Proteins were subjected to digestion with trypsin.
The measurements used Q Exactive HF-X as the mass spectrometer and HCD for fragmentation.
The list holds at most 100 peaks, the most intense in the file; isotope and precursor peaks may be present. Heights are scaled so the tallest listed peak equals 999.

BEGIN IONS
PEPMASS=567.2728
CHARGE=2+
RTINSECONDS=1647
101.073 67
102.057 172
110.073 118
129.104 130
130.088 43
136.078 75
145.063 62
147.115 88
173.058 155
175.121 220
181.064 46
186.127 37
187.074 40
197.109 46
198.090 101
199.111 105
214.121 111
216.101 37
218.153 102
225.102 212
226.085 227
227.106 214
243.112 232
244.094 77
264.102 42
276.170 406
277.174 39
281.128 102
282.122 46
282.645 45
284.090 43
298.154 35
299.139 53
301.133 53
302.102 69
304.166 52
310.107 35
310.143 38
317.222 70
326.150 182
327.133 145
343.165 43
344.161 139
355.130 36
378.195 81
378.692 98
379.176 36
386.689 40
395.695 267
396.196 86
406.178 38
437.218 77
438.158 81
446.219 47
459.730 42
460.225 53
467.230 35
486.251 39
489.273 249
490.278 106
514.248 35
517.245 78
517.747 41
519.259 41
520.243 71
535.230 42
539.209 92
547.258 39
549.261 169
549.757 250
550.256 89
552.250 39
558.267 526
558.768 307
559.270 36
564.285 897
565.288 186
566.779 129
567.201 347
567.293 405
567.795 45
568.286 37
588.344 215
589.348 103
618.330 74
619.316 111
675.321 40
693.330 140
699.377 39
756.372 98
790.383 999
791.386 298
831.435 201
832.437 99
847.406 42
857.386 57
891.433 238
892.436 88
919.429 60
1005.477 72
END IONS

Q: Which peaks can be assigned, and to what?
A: 790.383 [y6], 564.285 [y4], 558.267 [p-H2O 2+], 558.768 [p-H2O 2+ isotope], 791.386 [y6 isotope], 395.695 [y6 2+], 891.433 [y7], 243.112 [b2], 226.085 [b2-NH3], 175.121 [y1], 227.106 [int(PE)], 225.102 [b2-H2O], 565.288 [y4 isotope], 326.150 [b3-H2O], 102.057 [Imm-E], 327.133 [b3-NH3], 693.330 [y5], 344.161 [b3], 199.111 [int(TP)], 198.090 [int(NT-H2O)], 892.436 [y7 isotope], 396.196 [y6 2+ isotope], 437.218 [y7-H2O 2+], 136.078 [Imm-Y], 1005.477 [y8], 101.073 [a1], 304.166 [y2], 446.219 [y7 2+], 282.645 [y4 2+], 386.689 [y6-H2O 2+], 675.321 [y5-H2O], 547.258 [y4-NH3], 552.250 [b5-H2O], 216.101 [int(NT)], 559.270 [p-H2O 2+ 2nd isotope], 467.230 [y3]

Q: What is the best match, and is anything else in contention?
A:
  QNTPEPYER | 0.99

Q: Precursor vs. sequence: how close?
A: The theoretical value, m/z 567.2647, yields a relative error of +14.2 ppm.

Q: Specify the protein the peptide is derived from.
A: Glucose-6-phosphate 1-dehydrogenase (zwf, A0AB35FZT4, Leuconostoc gelidum), residues 410 to 418 (other genes whose proteins hold it: 1).

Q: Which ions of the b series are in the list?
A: b2 and b3.

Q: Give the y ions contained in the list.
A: y1, y2, y3, y4, y5, y6, y7 and y8.